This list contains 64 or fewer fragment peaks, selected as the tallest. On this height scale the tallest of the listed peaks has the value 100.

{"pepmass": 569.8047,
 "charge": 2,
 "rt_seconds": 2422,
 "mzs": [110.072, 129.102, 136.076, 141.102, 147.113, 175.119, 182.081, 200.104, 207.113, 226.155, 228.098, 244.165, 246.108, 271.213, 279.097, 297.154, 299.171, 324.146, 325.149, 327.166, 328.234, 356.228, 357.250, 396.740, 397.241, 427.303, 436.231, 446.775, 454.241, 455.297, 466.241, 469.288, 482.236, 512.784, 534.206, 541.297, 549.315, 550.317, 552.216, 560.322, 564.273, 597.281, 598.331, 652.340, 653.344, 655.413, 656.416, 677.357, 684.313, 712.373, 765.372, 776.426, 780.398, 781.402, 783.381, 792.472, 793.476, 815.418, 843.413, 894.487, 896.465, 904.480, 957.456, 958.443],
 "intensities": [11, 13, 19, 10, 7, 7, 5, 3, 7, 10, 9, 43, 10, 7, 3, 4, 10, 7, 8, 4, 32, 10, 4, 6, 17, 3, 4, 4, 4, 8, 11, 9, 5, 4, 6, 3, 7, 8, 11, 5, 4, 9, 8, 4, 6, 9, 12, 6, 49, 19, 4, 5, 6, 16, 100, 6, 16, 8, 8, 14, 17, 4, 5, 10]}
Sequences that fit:
* K[+114.0429]IVSMGFSR, probability 99%
Mods: a diglycine remnant of ubiquitin on K1 | Formula: C49H83N15O14S | Theoretical neutral mass: 1137.5965 Da | Intensity explained: 36% | Bonds covered: 6 of 8 | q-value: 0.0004 | Residues whose order the peaks leave open: G6-S8
Fragment assignments:
| m/z | ion |
|---|---|
| 175.119 | y1 |
| 328.234 | a2 |
| 356.228 | b2 |
| 427.303 | a3 |
| 455.297 | b3 |
| 466.241 | y4 |
| 597.281 | y5 |
| 684.313 | y6 |
| 765.372 | y7-H2O |
| 783.381 | y7 |
| 896.465 | y8 |
Probably mixed in: SGTVHGIQLPK/2 at m/z 568.82, with y1 147.113, y2 244.165, b3 246.108, y3 357.250, b5 482.236, b7 652.340, y6 655.413, b8 780.398, y7 792.472

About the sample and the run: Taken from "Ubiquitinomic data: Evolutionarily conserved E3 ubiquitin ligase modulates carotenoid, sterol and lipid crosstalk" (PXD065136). Species of origin: Phaffia rhodozyma. The study asks how the E3 ubiquitin ligase PTR1 regulates carotenoid, sterol and lipid metabolism in the astaxanthin-producing yeast Xanthophyllomyces dendrorhous. Ubiquitinated peptides from wild-type strain CBS 6938 cells were compared with those from a PTR1-disrupted mutant. The sample: strain: CBS 6938; material: cells; time: 12 h culture; extract: K-ε-GG ubiquitin remnant peptide enrichment. The proteins underwent trypsin digestion. Note that the data were acquired on Q Exactive HF-X with HCD fragmentation.